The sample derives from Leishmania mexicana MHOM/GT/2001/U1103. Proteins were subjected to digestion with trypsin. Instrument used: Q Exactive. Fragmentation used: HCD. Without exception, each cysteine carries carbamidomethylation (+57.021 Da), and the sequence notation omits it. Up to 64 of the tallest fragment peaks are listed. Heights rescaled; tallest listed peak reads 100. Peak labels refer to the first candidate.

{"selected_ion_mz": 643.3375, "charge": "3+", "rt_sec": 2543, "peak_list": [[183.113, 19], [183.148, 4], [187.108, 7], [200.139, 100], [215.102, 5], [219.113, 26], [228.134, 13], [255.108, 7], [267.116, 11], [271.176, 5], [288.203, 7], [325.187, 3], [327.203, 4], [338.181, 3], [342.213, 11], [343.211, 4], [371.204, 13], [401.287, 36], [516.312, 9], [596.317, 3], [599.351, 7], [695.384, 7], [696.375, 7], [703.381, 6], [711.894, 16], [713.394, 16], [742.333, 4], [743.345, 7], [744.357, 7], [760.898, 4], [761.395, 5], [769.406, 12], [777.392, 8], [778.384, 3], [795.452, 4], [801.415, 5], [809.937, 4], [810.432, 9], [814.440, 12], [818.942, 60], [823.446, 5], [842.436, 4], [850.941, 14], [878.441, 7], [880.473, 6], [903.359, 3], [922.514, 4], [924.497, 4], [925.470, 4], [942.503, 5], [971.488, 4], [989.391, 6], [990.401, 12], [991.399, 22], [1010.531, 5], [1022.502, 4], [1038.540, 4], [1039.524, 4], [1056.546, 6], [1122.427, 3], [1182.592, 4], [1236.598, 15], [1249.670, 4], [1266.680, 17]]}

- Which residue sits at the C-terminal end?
  Arginine, R.

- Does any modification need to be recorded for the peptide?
  Reportable modification: yes; oxidation on M12.

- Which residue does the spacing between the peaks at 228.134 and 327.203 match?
  Spacing 99.069 -> valine (V), residue mass 99.068.

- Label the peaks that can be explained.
  200.14 a2, 228.13 b2, 271.18 y2-NH3, 288.20 y2, 325.19 PLN internal, 327.20 b3, 371.20 VDR internal, 401.29 y3, 516.31 y4, 599.35 y5-CH4SO, 695.38 b6, 713.39 y6-CH4SO, 777.39 y6, 814.44 y7-CH4SO, 818.94 y14-CH4SO^2, 850.94 y14^2, 878.44 y7, 922.51 b8, 942.50 y8-CH4SO, 1056.55 y9-CH4SO, 1266.68 y11-CH4SO

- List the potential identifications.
  NIVDRPLNQTNM(+15.99)DLLR (0.99)

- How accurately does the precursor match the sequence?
  The expected m/z is 643.3388, making the error -2.0 ppm.